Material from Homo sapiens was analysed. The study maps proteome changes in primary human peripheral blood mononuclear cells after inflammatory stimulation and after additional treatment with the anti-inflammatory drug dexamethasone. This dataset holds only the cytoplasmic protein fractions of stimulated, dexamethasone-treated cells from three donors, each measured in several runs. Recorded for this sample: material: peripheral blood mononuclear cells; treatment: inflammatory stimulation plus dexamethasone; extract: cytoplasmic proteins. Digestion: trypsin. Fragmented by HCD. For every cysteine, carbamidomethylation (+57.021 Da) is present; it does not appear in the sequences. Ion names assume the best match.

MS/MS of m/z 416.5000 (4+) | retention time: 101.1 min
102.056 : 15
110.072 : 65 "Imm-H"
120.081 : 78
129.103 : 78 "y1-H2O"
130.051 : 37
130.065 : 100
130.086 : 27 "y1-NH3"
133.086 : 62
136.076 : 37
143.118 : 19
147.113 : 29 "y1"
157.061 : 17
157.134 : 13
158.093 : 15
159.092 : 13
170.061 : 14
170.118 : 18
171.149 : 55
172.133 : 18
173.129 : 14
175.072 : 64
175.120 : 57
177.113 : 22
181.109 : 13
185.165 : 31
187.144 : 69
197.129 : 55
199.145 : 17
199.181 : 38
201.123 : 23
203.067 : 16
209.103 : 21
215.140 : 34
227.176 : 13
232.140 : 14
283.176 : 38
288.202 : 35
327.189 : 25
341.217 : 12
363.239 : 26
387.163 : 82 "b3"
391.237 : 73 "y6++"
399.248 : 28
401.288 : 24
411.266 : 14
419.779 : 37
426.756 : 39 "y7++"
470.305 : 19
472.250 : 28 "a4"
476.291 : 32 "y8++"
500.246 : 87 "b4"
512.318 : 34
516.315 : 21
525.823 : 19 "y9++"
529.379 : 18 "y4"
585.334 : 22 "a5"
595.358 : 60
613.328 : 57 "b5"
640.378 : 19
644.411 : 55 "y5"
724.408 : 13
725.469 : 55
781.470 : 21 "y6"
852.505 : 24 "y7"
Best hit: DRDLLVVAHDLIRK [90%]
Chemical formula: C73H127N23O21
Calculated mass: 1661.9577 Da
Precursor mass error: +7.9 ppm
Bonds covered: 9 of 13
Taxon: Homo sapiens
Measured neutral mass: 1661.971 Da